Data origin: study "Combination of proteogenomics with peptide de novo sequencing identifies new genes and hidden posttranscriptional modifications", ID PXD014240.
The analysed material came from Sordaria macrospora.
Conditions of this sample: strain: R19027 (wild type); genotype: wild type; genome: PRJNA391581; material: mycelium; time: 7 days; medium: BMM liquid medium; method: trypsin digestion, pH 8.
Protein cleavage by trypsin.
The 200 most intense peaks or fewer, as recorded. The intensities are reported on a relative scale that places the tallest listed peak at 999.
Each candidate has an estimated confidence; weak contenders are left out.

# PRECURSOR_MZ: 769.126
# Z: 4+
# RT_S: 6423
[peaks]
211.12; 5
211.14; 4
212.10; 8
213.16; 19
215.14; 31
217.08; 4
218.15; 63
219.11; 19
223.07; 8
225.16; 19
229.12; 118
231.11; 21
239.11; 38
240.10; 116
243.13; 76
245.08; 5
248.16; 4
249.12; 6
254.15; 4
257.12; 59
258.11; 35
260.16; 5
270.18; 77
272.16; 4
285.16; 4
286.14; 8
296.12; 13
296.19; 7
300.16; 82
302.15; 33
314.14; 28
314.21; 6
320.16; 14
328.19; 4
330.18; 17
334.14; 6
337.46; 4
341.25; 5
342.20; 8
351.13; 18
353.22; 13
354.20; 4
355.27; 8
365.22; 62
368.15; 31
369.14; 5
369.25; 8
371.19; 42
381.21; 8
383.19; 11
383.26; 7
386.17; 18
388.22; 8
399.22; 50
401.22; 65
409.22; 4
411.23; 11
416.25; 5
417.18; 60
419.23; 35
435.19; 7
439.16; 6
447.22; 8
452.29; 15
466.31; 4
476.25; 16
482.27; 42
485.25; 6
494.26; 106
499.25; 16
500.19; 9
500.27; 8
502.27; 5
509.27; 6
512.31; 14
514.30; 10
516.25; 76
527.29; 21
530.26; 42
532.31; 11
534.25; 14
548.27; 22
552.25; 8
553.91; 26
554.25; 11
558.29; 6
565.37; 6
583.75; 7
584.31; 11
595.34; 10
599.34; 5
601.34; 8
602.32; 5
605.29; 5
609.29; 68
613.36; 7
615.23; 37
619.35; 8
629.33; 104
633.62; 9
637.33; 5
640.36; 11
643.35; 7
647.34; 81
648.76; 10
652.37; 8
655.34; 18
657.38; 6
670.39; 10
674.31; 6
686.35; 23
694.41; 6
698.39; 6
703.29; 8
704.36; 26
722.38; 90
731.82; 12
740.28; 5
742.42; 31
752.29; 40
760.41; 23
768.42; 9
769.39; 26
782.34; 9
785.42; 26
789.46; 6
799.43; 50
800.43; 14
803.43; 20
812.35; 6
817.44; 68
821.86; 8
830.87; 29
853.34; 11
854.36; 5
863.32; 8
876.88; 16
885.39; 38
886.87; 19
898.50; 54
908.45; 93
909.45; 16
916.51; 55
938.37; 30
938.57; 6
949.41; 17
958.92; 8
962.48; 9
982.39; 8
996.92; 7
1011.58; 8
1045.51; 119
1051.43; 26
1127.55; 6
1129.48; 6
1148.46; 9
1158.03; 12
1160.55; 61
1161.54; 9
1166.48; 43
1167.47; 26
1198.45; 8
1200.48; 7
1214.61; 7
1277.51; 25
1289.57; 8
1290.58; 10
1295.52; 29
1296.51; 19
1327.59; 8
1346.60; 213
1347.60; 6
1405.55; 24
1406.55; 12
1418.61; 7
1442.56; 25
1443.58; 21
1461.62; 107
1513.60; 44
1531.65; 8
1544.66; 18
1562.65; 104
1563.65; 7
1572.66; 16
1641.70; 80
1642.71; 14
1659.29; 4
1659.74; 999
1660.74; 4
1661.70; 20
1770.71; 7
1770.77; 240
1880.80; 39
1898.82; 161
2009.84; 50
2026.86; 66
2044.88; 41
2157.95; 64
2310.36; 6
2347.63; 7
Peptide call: LDAFTVIGVLEQQPTDGEDHWLDEFAK (prob. 99%)
Calculated mass: 3072.4716 Da; Explained intensity: 72%; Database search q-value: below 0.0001; Protein: BTB domain-containing protein (SMACR_07310, A0A8S8ZHR1); Position in protein: 197-223; Protein's organism: Sordaria macrospora; Order not shown by the fragments: L1-D2, E11-Q13, A26-K27
What each peak is:
218.15  y2
365.22  y3
494.26  y4
609.29  y5
722.38  y6
908.45  y7
1045.51  y8
1160.55  y9
1289.57  y10
1346.60  y11
1461.62  y12
1562.65  y13
1659.74  y14
553.91  y14+++
2044.88  y17
2157.95  y18
229.12  b2
300.16  b3
447.22  b4
548.27  b5
647.34  b6
760.41  b7
817.44  b8
916.51  b9
476.25  y4-H2O
704.36  y6-H2O
1544.66  y13-H2O
1641.70  y14-H2O
821.86  y14-NH3++
1770.77  y15-NH3
885.39  y15-H2O++
1898.82  y16-NH3
949.41  y16-H2O++
2026.86  y17-H2O
530.26  b5-H2O
629.33  b6-H2O
742.42  b7-H2O
799.43  b8-H2O
898.50  b9-H2O
1011.58  b10-H2O
272.16  a3
419.23  a4
213.16  internal VI
215.14  internal LE-CO
217.08  internal TD
219.11  internal AF
231.11  internal FT-H2O
240.10  internal EQ-H2O
243.13  internal LE
245.08  internal ED
249.12  internal FT
257.12  internal QQ
258.11  internal EQ
270.18  internal VIG
296.12  internal PTD-H2O
302.15  internal AFT-H2O
314.14  internal PTD
314.21  internal TVI
320.16  internal AFT
334.14  internal DAF
342.20  internal VLE
368.15  internal EQQ-H2O
369.25  internal VIGV
383.26  internal IGVL
386.17  internal EQQ
399.22  internal GVLE
435.19  internal DAFT
499.25  internal LEQQ
615.23  internal PTDGED
554.25  y14+++ M+1
909.45  y7 M+1
1161.54  y9 M+1
1290.58  y10 M+1
1347.60  y11 M+1
1563.65  y13 M+1
1642.71  y14-H2O M+1
1660.74  y14 M+1